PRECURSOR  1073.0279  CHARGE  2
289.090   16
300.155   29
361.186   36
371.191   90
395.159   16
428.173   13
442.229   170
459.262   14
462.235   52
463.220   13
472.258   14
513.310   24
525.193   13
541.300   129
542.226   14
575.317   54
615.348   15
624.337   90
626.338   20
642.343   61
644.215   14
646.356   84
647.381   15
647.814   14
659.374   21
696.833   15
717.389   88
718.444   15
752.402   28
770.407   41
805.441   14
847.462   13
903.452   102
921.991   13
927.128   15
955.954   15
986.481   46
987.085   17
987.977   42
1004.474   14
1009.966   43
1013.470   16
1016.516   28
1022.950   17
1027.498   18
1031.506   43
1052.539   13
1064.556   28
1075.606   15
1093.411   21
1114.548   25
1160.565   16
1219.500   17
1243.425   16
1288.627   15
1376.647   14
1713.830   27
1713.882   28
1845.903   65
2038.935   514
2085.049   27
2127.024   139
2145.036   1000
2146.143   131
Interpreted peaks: y(3) = 361.186 | y(4) = 462.235 | y(5) = 575.317 | y(6) = 646.356 | y(7) = 717.389 | y(9) = 903.452 | y(10) = 1031.506 | y(12) = 1288.627 | y(18) = 1845.903 | y(19)^2+ = 987.977 | b(2) = 300.155 | b(3) = 371.191 | b(4) = 442.229 | b(5) = 541.300 | b(6) = 642.343 | b(7) = 770.407 | b(9) = 986.481 | b(10) = 1114.548 | b(6)-18 = 624.337 | b(7)-18 = 752.402 | prec = 2145.036
First choice: (+57.02)-LEAAVTQSEQQGEAALTDAR (confidence 0.90)
Molecular formula: C87H145N27O36; Theoretical neutral mass: 2144.0346 Da; Error: +3.1 ppm; Bond coverage: 16 of 19; Organism: Mus musculus; Stretches of unproven order: G12-E13, D18-R20

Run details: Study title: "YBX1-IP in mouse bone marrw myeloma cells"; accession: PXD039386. The specimen is from Mus musculus. Proteins interacting with YBX1 were immunoprecipitated from total lysate of mouse bone marrow myeloma cells using a YBX1 antibody and identified by mass spectrometry. Recorded for this sample: material: bone marrow myeloma cells; treatment: immunoprecipitation with anti-YBX1 antibody; extract: YBX1 immunoprecipitate, in-gel trypsin digest. Enzyme: trypsin. The instrument in this experiment was Q Exactive HF; ions were fragmented by CID.